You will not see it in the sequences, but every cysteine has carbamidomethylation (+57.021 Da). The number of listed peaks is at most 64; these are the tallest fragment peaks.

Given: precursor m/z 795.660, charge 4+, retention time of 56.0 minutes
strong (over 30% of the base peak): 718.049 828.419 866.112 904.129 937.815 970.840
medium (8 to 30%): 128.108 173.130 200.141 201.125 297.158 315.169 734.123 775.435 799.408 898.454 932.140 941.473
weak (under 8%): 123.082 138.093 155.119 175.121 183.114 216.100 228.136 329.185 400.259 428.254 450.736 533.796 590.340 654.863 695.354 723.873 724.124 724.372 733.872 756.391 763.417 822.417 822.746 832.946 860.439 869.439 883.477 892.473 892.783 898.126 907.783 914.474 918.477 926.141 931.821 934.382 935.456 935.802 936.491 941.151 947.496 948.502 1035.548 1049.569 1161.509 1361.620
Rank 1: IRVTNLSEDTRETDLQELFRPFGSISR
Probability: 0.90
Other candidates: -
Mods: none; Bonds covered: 16 of 26; From protein: Eukaryotic translation initiation factor 3 subunit G (EIF3G, O75821); Taxon: Homo sapiens; Observed mass: 3178.611 Da
Fragment matches:
904.129  y23^3
828.419  y21^3
937.815  y24^3
970.840  y25^3
718.049  y18^3
866.112  y22^3
173.130  VT-CO internal
775.435  y13^2
201.125  VT internal
799.408  y20^3
315.169  VTN internal
297.158  VTN-H2O internal
200.141  NL-CO internal
756.391  y19^3
590.340  y10^2
216.100  TN internal
763.417  y7
183.114  VT-H2O internal
654.863  y11^2
428.254  VTNL internal
175.121  y1
228.136  NL internal
832.946  y14^2
329.185  TNL internal
936.491  b16^2
883.477  y15^2
1049.569  y9-NH3
533.796  y9^2

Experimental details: This sample is of Homo sapiens origin. Fragmentation was done with HCD.